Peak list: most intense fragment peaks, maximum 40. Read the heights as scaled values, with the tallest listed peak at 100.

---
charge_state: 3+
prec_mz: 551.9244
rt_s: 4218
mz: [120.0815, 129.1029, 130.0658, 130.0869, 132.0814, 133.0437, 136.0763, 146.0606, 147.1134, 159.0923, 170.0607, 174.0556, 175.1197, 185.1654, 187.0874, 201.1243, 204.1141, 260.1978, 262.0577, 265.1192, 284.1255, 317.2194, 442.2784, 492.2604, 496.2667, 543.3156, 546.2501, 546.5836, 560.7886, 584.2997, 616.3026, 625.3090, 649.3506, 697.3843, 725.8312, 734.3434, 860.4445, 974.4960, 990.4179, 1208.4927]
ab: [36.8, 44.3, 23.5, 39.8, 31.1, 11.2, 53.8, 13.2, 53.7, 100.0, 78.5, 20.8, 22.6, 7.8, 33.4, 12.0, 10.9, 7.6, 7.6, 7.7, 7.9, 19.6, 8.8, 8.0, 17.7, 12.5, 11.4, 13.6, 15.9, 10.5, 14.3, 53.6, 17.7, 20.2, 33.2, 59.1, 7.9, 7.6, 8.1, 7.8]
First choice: WW(diox)EEERYPEGIK
How sure: good
Modified residues: dioxidation on W2; Molecular formula: C76H104N18O24; Calculated mass: 1652.7471 Da; Precursor error: +2.6 ppm; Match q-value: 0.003; Protein: DNA topoisomerase 1 (TOP1, P11387); Location: 205-216; Measured neutral mass: 1652.751 Da; Stretches of unproven order: E5-Y7, P8-E9
Ions assigned: 147.1134 (y1) | 260.1978 (y2) | 317.2194 (y3) | 543.3156 (y5) | 496.2667 (y8 2+) | 560.7886 (y9 2+) | 625.3090 (y10 2+) | 734.3434 (y11 2+) | 129.1029 (y1-H2O) | 130.0869 (y1-NH3) | 974.4960 (y8-NH3) | 616.3026 (y10-H2O 2+) | 725.8312 (y11-NH3 2+) | 546.2501 (precursor-NH3 3+) | 284.1255 (PEG internal) | 136.0763 (imm. Y) | 159.0923 (imm. W) | 546.5836 (precursor-NH3 3+ isotope)

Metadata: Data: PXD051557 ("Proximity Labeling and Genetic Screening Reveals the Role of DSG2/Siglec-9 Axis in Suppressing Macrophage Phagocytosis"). Source organism: Homo sapiens. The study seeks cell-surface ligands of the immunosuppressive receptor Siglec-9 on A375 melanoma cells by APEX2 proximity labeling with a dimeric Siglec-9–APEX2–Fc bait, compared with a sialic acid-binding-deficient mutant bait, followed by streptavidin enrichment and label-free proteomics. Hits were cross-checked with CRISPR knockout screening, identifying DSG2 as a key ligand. Recorded for this sample: strain: A375 melanoma cell line; material: cells; extract: streptavidin enrichment of biotinylated proteins. Protease for the digest: trypsin. The measurements used Q Exactive as the mass spectrometer and HCD for fragmentation.